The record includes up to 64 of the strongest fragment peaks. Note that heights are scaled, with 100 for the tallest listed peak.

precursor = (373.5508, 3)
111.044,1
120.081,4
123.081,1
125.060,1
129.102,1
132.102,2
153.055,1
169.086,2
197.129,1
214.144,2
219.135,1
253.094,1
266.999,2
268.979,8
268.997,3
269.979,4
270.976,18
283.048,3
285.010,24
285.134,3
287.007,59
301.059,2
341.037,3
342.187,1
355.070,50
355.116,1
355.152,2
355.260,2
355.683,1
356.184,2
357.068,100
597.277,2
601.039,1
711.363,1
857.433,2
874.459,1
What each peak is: y1 +L = 132.102, b2 +FH = 285.134, b7 = 874.459, b7-NH3 = 857.433, immonium F = 120.081
Putative peptide: FHYGIKQLL (prob. 90%)
Elemental formula: C55H83N13O12 | Matched intensity: 4% | Bond coverage: 3 of 8 | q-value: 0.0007 | Species: Homo sapiens

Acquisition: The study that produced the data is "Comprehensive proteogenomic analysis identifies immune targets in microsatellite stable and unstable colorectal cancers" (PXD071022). This sample is of Homo sapiens origin. Recorded for this sample: material: primary tumor tissue (colon); clinical group: colorectal adenocarcinoma; extract: HLA class I peptides (W6/32 immunoprecipitation). No protease was used to prepare these peptides. Tandem mass spectra were obtained on Orbitrap Ascend.